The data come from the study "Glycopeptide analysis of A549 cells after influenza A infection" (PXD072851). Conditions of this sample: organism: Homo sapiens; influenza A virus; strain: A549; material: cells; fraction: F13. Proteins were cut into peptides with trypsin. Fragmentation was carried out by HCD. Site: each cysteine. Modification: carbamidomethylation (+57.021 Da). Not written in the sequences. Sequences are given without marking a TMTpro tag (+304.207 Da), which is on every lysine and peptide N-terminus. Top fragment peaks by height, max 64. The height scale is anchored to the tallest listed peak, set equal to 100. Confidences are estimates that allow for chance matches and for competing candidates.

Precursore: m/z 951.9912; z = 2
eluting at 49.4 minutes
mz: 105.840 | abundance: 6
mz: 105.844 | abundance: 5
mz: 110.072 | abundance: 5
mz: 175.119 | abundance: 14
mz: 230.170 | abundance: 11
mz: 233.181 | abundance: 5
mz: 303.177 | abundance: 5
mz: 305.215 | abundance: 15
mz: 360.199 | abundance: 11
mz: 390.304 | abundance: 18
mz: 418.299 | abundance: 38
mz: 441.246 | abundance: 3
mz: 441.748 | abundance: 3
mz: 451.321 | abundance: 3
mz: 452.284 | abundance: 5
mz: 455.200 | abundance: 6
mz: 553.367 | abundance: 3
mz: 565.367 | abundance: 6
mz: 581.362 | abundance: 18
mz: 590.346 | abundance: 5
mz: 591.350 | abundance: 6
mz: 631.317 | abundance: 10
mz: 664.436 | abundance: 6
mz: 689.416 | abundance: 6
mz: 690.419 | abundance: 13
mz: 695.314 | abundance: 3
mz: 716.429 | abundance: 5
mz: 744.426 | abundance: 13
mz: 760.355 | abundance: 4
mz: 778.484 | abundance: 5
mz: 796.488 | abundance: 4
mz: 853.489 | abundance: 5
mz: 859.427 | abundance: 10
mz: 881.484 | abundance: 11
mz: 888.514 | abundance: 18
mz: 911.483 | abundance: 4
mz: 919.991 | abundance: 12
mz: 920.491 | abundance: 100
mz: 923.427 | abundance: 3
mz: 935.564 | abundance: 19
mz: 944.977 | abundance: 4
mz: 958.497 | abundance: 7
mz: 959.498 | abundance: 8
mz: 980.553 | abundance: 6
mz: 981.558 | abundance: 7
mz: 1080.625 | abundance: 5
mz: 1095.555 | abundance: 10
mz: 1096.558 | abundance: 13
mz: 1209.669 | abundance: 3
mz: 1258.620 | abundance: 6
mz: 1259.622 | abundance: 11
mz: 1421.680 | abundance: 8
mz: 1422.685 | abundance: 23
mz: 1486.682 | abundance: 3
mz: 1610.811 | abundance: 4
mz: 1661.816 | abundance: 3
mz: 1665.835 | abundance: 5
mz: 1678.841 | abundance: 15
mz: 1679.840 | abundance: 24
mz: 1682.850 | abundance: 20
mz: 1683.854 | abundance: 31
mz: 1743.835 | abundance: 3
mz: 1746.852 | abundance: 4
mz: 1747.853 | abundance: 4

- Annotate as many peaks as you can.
  175.119: y1+ +R | 303.177: y3+ +GA | 695.314: y7+ | 923.427: y9+ +VE | 418.299: b1+ +I | 581.362: b2+ +Y | 744.426: b3+ +Y | 881.484: b4+ +H | 980.553: b5+ +V | 631.317: y7-CH4SO+ | 760.355: y8-CH4SO+ | 859.427: y9-CH4SO+ | 958.497: y10-CH4SO+ | 1095.555: y11-CH4SO+ | 1258.620: y12-CH4SO+ | 1421.680: y13-CH4SO+ | 390.304: a1+ | 553.367: a2+ | 716.429: a3+ | 853.489: a4+ | 919.991: precursor-CH4SO++ | 110.072: imm H | 305.215: cleaved tag | 959.498: y10-CH4SO+ isotope | 981.558: b5+ isotope | 1096.558: y11-CH4SO+ isotope

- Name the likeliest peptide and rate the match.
  IYYHVVETGSM(ox)GAR (confidence 0.99)

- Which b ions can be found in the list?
  b1, b2, b3, b4 and b5.

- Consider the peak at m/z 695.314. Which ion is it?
  At m/z 695.314: y7+, corresponding to the last 7 residues (TGSMGAR), charge 1+.